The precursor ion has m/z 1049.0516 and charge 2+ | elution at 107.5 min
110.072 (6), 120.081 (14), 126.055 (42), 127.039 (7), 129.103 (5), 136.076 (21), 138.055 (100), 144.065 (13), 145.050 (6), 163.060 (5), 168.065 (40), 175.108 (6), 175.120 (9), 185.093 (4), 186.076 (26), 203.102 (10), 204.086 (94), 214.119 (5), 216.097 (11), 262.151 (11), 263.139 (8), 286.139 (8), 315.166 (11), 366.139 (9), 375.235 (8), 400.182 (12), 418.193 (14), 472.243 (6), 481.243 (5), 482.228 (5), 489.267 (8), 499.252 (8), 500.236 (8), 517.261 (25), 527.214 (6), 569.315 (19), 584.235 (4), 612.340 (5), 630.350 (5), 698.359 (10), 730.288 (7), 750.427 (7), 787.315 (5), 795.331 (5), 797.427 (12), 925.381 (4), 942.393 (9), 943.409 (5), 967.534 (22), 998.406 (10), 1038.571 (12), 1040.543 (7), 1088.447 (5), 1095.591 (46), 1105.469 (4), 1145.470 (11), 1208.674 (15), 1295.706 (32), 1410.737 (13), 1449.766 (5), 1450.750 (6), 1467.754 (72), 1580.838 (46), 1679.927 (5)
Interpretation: TTTNVLGDSLGAGIVEH[+57.0215]LSR
Reliability: fairly high, 90%
Formula: C88H149N27O32 | Intensity explained: 49% | Bond coverage: 16 of 19 | Source protein: Excitatory amino acid transporter 1 (SLC1A3, P46411) | Observed mass: 2096.089 Da
Peak assignments: 175.120 is y1+; 262.151 is y2+; 375.235 is y3+; 569.315 is y4+; 698.359 is y5+; 797.427 is y6+; 967.534 is y8+; 1038.571 is y9+; 1095.591 is y10+; 1208.674 is y11+; 1295.706 is y12+; 1410.737 is y13+; 1467.754 is y14+; 1580.838 is y15+; 203.102 is b2+; 418.193 is b4+; 517.261 is b5+; 630.350 is b6+; 185.093 is b2-H2O+; 286.139 is b3-H2O+; 400.182 is b4-H2O+; 499.252 is b5-H2O+; 500.236 is b5-NH3+; 612.340 is b6-H2O+; 175.108 is a2+; 489.267 is a5+; 1040.543 is precursor-NH3++; 214.119 is int(NV); 216.097 is int(TN); 315.166 is int(TNV); 110.072 is imm H

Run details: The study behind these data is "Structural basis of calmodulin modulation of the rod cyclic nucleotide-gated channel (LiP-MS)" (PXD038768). Source organism: Bos taurus. The sample: material: rod outer segment membranes. Protein cleavage by trypsin. MS instrument: Orbitrap Exploris 480 | fragmentation: HCD.